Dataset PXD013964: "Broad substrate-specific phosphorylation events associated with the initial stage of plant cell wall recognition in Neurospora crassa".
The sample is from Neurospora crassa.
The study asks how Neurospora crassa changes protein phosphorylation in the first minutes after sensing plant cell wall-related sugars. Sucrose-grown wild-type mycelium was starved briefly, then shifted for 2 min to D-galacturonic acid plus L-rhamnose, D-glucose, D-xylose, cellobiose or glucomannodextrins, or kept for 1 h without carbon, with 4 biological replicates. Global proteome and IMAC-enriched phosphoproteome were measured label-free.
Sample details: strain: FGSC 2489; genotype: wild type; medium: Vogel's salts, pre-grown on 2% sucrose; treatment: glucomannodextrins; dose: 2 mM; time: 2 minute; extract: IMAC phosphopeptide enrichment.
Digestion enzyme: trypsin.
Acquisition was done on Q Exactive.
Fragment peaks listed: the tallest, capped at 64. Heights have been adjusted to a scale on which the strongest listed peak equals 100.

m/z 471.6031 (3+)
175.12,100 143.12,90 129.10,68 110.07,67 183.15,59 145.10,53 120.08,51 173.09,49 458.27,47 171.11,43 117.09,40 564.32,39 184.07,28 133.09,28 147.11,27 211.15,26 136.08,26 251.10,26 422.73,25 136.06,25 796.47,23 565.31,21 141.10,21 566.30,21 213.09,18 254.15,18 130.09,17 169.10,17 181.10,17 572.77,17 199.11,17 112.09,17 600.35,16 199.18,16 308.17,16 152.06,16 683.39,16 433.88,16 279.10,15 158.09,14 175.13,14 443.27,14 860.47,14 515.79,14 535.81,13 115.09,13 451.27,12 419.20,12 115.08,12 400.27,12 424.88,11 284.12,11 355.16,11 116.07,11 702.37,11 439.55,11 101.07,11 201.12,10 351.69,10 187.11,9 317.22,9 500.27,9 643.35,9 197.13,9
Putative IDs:
1. GITAPILM(+15.99)EAPKR [85%]
PTMs: oxidation on M8 | Error: +1.2 ppm | Backbone bonds with an ion: 6 of 12 | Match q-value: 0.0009 | Protein match: Mitochondrial 2-oxodicarboxylate carrier 1 (NCU04837, Q7S6J8) | Neutral mass: 1411.787 Da
Peaks accounted for: 175.12 -> y1, 143.12 -> a2, 171.11 -> b2, 796.47 -> y7-CH4SO, 254.15 -> b3-H2O, 112.09 -> imm. R-NH3, 600.35 -> y5, 683.39 -> y6-CH4SO, 158.09 -> y1-NH3, 860.47 -> y7, 535.81 -> y9++, 400.27 -> y3